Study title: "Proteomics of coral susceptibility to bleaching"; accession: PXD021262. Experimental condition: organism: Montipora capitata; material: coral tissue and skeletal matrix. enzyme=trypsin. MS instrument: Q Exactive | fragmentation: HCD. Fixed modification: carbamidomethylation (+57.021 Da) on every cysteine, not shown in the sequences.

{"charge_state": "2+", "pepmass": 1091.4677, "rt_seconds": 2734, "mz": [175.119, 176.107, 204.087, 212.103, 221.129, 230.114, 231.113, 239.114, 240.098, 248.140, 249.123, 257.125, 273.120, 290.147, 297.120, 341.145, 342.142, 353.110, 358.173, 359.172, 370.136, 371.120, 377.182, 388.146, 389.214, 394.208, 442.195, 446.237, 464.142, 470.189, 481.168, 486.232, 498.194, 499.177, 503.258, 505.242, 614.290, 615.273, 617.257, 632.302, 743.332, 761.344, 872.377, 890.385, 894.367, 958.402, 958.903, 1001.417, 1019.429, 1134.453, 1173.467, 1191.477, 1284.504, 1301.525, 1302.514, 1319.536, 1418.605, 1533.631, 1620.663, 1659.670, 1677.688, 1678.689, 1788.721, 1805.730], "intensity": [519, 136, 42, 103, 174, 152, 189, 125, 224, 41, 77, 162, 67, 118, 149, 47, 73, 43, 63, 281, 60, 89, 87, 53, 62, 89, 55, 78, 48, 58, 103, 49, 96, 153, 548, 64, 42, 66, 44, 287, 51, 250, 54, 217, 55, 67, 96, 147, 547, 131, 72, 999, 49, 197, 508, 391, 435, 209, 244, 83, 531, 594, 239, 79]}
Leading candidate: unassigned
Observed mass: 2180.921 Da